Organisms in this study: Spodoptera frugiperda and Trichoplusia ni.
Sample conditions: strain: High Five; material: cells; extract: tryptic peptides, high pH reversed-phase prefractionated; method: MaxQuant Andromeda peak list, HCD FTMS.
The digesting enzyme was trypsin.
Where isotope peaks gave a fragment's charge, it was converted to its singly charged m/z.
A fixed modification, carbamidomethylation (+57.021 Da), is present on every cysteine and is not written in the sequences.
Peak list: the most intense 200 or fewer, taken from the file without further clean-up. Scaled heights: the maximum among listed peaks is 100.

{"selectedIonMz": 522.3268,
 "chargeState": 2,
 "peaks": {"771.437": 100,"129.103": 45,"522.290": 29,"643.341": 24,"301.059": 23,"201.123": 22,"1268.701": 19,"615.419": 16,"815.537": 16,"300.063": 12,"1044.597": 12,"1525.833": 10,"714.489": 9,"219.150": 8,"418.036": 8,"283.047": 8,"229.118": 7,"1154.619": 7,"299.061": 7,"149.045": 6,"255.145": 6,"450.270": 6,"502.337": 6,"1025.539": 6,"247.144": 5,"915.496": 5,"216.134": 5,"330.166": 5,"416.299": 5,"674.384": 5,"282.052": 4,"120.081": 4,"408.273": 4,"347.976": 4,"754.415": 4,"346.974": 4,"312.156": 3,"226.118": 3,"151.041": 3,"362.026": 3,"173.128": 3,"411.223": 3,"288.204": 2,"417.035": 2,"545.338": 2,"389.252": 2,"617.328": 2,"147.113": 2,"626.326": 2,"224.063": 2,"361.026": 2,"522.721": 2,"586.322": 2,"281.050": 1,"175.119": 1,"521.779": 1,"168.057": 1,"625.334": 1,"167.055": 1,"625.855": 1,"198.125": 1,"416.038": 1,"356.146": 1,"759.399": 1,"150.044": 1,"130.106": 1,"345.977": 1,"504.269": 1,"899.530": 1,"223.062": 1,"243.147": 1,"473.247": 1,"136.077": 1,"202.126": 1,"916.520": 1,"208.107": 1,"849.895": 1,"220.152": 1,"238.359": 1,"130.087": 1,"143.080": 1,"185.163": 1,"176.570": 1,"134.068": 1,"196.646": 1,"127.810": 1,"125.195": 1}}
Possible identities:
  DLTVIINKK: confident
PTMs: none; Monoisotopic mass: 1042.6386 Da; Precursor error: +0.4 ppm; Intensity explained: 26%; Backbone bonds with an ion: 6 of 8; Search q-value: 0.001; Observed mass: 1042.639 Da
Explained peaks: 129.103 -> y1-H2O; 130.087 -> y1-NH3; 130.106 -> y1-H2O isotope; 147.113 -> y1; 201.123 -> a2; 202.126 -> a2 isotope; 229.118 -> b2; 312.156 -> b3-H2O; 330.166 -> b3; 389.252 -> y3; 408.273 -> y7++; 411.223 -> b4-H2O; 502.337 -> y4; 615.419 -> y5; 714.489 -> y6; 815.537 -> y7